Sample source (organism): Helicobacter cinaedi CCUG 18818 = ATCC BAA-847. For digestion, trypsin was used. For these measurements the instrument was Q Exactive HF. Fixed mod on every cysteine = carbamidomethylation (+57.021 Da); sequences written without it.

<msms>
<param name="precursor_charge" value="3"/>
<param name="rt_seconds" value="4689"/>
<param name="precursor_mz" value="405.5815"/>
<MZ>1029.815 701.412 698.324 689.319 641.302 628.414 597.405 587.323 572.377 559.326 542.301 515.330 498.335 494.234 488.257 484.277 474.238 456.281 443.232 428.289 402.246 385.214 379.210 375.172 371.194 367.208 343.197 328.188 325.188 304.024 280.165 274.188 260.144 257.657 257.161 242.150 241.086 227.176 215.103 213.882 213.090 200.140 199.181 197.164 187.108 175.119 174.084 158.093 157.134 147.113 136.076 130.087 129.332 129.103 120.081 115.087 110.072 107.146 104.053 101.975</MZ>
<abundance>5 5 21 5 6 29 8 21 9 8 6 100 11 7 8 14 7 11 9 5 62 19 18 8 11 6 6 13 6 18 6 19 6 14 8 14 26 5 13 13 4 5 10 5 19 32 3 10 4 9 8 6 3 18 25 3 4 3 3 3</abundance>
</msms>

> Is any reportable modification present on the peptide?
The answer is no.

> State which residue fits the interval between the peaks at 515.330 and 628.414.
The interval measures 113.084 and matches leucine or isoleucine (L/I), residue mass 113.084.

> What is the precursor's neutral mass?
By the relation M = (m/z − 1.00728) × 3, M is 1213.723 Da.

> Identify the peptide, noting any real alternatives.
- MKDVLILQVR (99%)

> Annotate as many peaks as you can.
175.119 is y1 +R, 274.188 is y2 +V, 402.246 is y3 +Q, 515.330 is y4 +L, 628.414 is y5 +I, 260.144 is b2 +MK, 375.172 is b3 +D, 474.238 is b4 +V, 587.323 is b5 +L, 158.093 is y1-NH3, 257.161 is y2-NH3, 559.326 is a5, 187.108 is internal DV-CO, 199.181 is internal LI-CO, 215.103 is internal DV, 227.176 is internal LI, 242.150 is internal LQ, 328.188 is internal DVL, 343.197 is internal KDV, 456.281 is internal KDVL, 104.053 is Imm-M